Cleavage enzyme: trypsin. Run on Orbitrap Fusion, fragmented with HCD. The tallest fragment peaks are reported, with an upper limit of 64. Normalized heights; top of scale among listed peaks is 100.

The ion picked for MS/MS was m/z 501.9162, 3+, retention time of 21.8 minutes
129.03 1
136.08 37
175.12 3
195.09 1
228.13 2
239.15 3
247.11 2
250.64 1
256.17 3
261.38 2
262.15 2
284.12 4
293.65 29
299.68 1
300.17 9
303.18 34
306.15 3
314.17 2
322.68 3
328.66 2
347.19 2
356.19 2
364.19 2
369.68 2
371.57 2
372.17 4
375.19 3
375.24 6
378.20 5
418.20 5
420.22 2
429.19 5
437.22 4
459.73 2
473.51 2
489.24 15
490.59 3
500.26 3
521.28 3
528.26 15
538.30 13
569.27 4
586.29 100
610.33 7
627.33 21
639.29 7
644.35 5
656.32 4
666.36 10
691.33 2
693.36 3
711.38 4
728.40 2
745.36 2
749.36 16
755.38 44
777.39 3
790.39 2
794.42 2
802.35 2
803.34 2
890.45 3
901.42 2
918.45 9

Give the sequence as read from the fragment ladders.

The 3+ precursor at m/z 501.9162 corresponds to a neutral mass of 1502.727 Da.

y series, read from the C-terminus, starting from water plus a proton (19.018):
y1 175.12: +156.10 = R
y2 303.18: +128.06 = Q
y3 418.20: +115.02 = D
y4 489.24: +71.04 = A
y5 586.29: +97.05 = P
y6 749.36: +163.07 = Y
Step from the final y ion to the whole peptide (MH+): 754.37 = a gap that this step does not resolve

b series, reading in from the N-terminus, initial value a proton (1.007):
b(n) 372.17: +371.16 = a gap that this step does not resolve
b(n) 429.19: +57.02 = G
b(n) 528.26: +99.07 = V
b(n) 627.33: +99.07 = V
b(n) 755.38: +128.05 = Q
b(n) 918.45: +163.07 = Y

What the steps support is [371.16]GVVQYPADQR; they leave the rest open.

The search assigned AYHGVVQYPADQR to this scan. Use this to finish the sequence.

The gap of 371.16 is AYH, calculated 371.159.
The peptide's calculated mass is 1502.727 Da.

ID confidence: 0.99
Ions assigned: 175.12 y1; 303.18 y2; 418.20 y3; 489.24 y4; 586.29 y5; 293.65 y5++; 749.36 y6; 375.19 y6++; 372.17 b3; 429.19 b4; 528.26 b5; 627.33 b6; 314.17 b6++; 755.38 b7; 378.20 b7++; 918.45 b8; 459.73 b8++; 569.27 y5-NH3; 369.68 b7-NH3++; 901.42 b8-NH3; 500.26 a5; 890.45 a8; 195.09 internal HG; 228.13 internal VQ; 284.12 internal PAD; 136.08 imm(Y)